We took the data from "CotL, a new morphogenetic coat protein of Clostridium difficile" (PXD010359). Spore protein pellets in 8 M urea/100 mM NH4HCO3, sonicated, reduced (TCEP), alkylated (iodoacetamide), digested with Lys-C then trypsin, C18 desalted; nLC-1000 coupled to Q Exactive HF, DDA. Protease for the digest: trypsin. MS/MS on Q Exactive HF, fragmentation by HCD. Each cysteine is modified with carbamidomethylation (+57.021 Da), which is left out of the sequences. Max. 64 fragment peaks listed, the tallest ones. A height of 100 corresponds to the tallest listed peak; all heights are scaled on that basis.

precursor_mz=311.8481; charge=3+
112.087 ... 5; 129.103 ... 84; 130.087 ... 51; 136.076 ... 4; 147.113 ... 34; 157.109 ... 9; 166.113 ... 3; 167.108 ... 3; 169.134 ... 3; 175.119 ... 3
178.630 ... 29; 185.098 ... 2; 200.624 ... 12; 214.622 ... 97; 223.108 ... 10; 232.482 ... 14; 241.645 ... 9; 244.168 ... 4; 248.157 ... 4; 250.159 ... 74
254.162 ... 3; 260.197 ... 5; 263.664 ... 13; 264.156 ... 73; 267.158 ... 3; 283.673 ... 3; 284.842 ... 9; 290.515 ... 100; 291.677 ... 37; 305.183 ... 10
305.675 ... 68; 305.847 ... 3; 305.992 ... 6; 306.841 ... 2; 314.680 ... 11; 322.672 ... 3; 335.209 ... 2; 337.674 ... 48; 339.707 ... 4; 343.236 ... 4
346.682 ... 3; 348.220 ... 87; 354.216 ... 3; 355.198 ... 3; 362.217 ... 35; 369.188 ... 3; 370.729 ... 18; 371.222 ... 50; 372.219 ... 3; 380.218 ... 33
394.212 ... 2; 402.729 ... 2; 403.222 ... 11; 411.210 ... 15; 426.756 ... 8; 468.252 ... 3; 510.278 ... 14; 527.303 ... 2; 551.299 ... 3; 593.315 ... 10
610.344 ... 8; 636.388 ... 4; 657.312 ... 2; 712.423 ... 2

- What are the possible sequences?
  RRDVM[Oxidation]LK (0.99)

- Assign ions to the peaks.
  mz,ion
112.087,Imm-R-NH3
129.103,y1-H2O
130.087,y1-NH3
147.113,y1
157.109,b2++
214.622,b3++
260.197,y2
264.156,b4++
290.515,p-CH4SO+++
305.847,p-H2O+++
337.674,b5++
343.236,y3-CH4SO
394.212,b6++
411.210,b3-NH3
510.278,b4-NH3
527.303,b4
610.344,b5-CH4SO
657.312,b5-NH3

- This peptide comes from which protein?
  Aminotransferase (CD630_36640, Q181R8), residues 300 to 306.

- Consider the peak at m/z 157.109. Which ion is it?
  m/z 157.109, ion b2++, the first 2 residues (RR), charge 2+.